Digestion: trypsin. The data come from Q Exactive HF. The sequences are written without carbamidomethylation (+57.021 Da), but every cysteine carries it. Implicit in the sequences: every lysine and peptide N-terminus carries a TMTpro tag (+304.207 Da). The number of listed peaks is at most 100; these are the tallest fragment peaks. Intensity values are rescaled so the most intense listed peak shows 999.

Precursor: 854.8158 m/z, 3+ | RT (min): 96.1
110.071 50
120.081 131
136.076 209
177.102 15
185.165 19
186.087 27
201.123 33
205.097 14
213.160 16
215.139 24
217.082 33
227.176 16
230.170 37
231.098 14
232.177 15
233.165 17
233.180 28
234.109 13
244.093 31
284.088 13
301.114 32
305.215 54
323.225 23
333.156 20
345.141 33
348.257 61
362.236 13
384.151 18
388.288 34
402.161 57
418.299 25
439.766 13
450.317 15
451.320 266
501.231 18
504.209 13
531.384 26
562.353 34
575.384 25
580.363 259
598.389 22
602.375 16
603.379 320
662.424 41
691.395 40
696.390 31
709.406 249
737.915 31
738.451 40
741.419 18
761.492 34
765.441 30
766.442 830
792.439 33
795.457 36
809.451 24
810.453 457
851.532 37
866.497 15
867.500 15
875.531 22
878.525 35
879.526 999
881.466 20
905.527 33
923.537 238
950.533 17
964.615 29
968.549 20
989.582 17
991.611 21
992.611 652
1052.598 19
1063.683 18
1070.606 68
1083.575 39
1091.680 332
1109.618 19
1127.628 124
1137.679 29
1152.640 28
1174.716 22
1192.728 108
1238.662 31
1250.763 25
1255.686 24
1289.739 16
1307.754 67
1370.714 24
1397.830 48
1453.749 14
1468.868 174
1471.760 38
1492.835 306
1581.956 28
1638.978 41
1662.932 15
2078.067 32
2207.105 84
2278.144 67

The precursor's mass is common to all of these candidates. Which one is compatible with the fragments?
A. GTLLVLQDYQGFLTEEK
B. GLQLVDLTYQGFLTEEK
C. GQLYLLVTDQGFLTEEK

Candidate C. How many b and y ions does each candidate match? 11 for A, 12 for B and 19 for C.

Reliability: 0.99
Fragment annotation: Imm-F = 120.081, Imm-Y = 136.076, internal-GF-CO = 177.102, internal-LV-CO = 185.165, internal-QG = 186.087, internal-VT = 201.123, internal-GF = 205.097, internal-LV = 213.160, internal-LT = 215.139, internal-TD = 217.082, internal-LL = 227.176, internal-TE = 231.098, internal-DQ = 244.093, internal-DQG = 301.114, tag ion = 305.215, internal-QGF = 333.156, internal-TDQ = 345.141, b1 = 362.236, internal-TDQG = 402.161, y1 = 451.320, y2-H2O = 562.353, a3 = 575.384, y2 = 580.363, b3 = 603.379, y3-H2O = 691.395, y3 = 709.406, a4 = 738.451, b4 = 766.442, y4-H2O = 792.439, y4 = 810.453, a5 = 851.532, b5 = 879.526, y5-H2O = 905.527, y5 = 923.537, a6 = 964.615, b6 = 992.611, y6-H2O = 1052.598, a7 = 1063.683, y6 = 1070.606, b7 = 1091.680, y7-H2O = 1109.618, y7 = 1127.628, b8-H2O = 1174.716, b8 = 1192.728, y8-NH3 = 1238.662, y8 = 1255.686, b9-H2O = 1289.739, b9 = 1307.754, y9 = 1370.714, y10-H2O = 1453.749, y10 = 1471.760, b11 = 1492.835